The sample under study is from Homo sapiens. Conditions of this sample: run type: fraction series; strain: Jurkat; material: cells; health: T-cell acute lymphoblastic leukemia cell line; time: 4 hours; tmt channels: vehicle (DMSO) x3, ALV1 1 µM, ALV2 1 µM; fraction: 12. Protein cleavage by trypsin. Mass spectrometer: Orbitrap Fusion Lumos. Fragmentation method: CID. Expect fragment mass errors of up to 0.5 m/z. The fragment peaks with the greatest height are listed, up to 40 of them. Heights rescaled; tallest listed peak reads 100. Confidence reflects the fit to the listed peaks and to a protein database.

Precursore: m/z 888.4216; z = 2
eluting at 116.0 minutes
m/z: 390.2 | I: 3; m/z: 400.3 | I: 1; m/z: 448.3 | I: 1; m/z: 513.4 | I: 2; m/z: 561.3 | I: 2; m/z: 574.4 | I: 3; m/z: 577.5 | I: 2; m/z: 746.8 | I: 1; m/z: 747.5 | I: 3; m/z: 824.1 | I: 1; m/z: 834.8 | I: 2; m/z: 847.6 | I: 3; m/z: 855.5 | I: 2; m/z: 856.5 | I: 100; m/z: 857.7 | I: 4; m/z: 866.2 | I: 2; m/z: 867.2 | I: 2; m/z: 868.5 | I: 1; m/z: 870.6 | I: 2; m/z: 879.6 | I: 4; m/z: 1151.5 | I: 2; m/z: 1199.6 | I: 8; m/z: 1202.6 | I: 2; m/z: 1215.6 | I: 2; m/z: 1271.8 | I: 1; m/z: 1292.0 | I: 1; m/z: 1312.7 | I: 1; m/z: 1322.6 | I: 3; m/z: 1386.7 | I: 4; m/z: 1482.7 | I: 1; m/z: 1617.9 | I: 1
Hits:
- (+229.16)-SM(+15.99)IPSFMTMDQSR	about even, 50%
- (+229.16)-SMIPSFM(+15.99)TMDQSR	less likely, 25%
- (+229.16)-SMIPSFMTM(+15.99)DQSR	less likely, 15%
Protein's organism: Homo sapiens
Fragment assignments (best match):
390.2	y3
577.5	b3
879.6	precursor-H2O^2+
1199.6	y10
1386.7	b10